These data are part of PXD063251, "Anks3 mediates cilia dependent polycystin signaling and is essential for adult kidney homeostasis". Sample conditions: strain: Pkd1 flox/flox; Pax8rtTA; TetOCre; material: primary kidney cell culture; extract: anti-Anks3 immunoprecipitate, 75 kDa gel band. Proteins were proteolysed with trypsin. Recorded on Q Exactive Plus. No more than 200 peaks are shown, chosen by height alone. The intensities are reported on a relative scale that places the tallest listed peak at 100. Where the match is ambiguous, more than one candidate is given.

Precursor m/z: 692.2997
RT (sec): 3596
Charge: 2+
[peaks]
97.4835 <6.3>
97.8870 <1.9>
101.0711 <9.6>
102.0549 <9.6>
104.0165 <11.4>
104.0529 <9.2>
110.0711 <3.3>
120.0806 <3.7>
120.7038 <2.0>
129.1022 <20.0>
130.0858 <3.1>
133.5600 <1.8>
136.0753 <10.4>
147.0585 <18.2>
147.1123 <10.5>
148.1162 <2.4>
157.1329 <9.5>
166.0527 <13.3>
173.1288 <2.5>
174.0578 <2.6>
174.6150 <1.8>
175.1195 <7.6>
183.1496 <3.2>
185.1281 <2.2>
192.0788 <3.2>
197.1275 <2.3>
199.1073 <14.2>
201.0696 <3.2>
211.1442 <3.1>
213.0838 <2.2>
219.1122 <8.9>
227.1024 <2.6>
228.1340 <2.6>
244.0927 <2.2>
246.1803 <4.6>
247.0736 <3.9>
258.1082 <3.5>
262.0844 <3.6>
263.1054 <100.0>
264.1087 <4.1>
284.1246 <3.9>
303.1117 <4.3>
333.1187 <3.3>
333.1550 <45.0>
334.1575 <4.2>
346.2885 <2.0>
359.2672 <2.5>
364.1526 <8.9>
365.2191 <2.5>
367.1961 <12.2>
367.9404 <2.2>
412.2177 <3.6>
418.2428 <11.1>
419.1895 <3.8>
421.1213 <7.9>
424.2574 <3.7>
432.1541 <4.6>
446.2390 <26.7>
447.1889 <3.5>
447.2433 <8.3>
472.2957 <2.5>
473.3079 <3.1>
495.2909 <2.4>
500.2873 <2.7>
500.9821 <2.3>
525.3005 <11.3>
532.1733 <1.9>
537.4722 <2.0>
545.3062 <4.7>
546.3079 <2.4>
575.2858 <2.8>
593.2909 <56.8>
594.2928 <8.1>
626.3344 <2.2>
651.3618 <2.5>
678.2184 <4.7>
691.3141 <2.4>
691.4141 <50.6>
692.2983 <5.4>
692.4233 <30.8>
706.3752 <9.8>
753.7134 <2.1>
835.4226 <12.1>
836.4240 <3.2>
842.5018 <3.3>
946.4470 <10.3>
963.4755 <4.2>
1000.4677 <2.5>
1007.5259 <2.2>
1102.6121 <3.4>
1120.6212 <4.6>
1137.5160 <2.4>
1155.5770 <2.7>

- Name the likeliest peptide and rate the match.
  1. MDC[+71.0371]QEIPEGYK (90%)

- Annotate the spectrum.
  101.0711 Imm-Q | 102.0549 Imm-E | 104.0529 Imm-M | 129.1022 y1-18 | 130.0858 y1-17 | 136.0753 Imm-Y | 147.1123 y1 | 148.1162 y1 M+1 | 247.0736 b2 | 284.1246 int(PEG) | 367.1961 y3 | 421.1213 b3 | 432.1541 int(C[+71.0371]QE) | 447.1889 int(PEGY) | 575.2858 y5-18 | 593.2909 y5 | 594.2928 y5 M+1 | 678.2184 b5 | 692.2983 precursor(2+) | 706.3752 y6 | 835.4226 y7 | 836.4240 y7 M+1 | 946.4470 y8-17 | 963.4755 y8 | 1137.5160 y9

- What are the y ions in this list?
  y1, y3, y5, y6, y7, y8 and y9.

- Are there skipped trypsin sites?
  The peptide contains none.

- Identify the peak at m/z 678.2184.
  The peak at m/z 678.2184 is the ion b5, which here means the first 5 residues (MDCQE), charge 1+.